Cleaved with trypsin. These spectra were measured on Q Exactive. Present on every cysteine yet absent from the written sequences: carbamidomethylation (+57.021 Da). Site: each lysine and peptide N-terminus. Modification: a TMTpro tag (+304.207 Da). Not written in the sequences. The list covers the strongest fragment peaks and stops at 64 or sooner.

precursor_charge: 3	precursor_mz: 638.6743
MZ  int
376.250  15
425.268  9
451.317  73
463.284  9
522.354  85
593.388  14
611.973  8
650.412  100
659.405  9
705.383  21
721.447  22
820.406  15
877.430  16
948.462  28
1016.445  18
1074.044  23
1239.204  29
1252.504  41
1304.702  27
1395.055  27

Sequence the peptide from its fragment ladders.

A neutral mass of 1913.001 Da follows from the precursor at m/z 638.6743 with charge 3+.

With water plus a proton (19.018) as the starting point, the y ladder from the C-terminus reads:
y1 451.317: +432.299 = K(+304.21)
y2 522.354: +71.037 = A
y3 593.388: +71.034 = A
y4 650.412: +57.024 = G
y5 721.447: +71.035 = A
Last y ion to MH+: 1192.56 = a gap of unknown composition

The b ladder begins at 1.007 (a proton) and is read from the N-terminus:
b1 376.250: +375.243 = A with the terminal +304.21
b2 463.284: +87.034 = S
b 705.383: +242.099 = a gap that may be N + Q (this step gives no order)
b 820.406: +115.023 = D
b 877.430: +57.024 = G
b 948.462: +71.032 = A

Across the two ladders, b 948.462 to the complement of y 721.447: 245.11 = a gap of unknown composition

Putting the steps together: AS(242.099 Da)DGA(245.11 Da)AGAAK. This is not a full sequence.

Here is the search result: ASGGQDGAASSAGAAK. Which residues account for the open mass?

GGQ weighs 242.102, for the gap of 242.099.
ASS weighs 245.101, for the gap of 245.11.
Calculated mass 1913.010 Da; observed 1913.001 Da.

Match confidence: 99%
Interpreted peaks: {"650.412": "y4", "522.354": "y2", "451.317": "y1", "948.462": "b8", "721.447": "y5", "705.383": "b5", "877.430": "b7", "376.250": "b1", "820.406": "b6", "593.388": "y3", "463.284": "b2"}